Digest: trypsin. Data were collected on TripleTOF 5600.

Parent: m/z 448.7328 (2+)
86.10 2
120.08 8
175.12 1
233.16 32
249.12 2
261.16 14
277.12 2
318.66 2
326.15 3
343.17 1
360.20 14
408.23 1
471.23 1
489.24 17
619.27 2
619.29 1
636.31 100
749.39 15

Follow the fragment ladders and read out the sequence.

Taking the precursor at m/z 448.7328 with its charge of 2+, we get a neutral mass of 895.451 Da.

y series, read from the C-terminus, starting from water plus a proton (19.018):
y1 175.12: +156.10 = R
y3 360.20: +185.08 = possibly A + N, or G + Q (order not shown)
y4 489.24: +129.04 = E
y5 636.31: +147.07 = F
y6 749.39: +113.08 = L/I
The whole peptide (MH+) lies 147.07 above the last y ion, matching F

b ladder from the N-terminus, baseline proton = 1.007:
b2 261.16: +260.15 = possibly F + L/I (order not shown)
b3 408.23: +147.07 = F

Partial sequence: FLFE(185.08 Da)R. I and L are not distinguished.

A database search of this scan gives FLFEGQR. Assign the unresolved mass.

185.08: GQ, 185.080 by calculation
Whole peptide: calculated 895.455 Da, measured 895.451.

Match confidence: 0.99
Peak labels:
mz,ion
86.10,immonium L/I
120.08,immonium F
175.12,y1
233.16,a2
249.12,internal FE-28
261.16,b2
277.12,internal FE
318.66,y5^2+
343.17,y3-17
360.20,y3
408.23,b3
471.23,y4-18
489.24,y4
636.31,y5
749.39,y6